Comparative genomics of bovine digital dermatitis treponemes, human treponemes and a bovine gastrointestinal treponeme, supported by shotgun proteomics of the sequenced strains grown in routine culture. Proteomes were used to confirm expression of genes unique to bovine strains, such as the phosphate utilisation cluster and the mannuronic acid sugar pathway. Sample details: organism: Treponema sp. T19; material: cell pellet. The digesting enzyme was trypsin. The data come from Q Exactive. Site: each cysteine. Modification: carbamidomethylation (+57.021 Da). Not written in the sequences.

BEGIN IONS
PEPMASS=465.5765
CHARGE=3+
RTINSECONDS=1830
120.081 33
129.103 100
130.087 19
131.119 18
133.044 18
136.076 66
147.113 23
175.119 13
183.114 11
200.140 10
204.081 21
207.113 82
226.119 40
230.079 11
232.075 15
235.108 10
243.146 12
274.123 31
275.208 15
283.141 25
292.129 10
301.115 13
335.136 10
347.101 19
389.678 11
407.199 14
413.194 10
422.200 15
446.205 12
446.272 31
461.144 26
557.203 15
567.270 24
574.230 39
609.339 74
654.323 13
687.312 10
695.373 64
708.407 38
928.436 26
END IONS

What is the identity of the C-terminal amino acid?
Lysine, written K.

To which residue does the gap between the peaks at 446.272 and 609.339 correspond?
Subtraction gives 163.067, which matches the residue mass of tyrosine (Y) (163.063).

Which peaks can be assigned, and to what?
147.11	y1
275.21	y2
446.27	y4
609.34	y5
708.41	y6
274.12	b2
574.23	b5
687.31	b6
129.10	y1-18
130.09	y1-17
557.20	b5-17
301.12	ADN internal
335.14	YGN internal
347.10	CAD internal
461.14	CADN internal
133.04	Imm-C(cam)
136.08	Imm-Y

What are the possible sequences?
- ICADNIVYGNKK - 99%

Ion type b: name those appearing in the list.
b2, b5 and b6.

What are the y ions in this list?
y1, y2, y4, y5 and y6.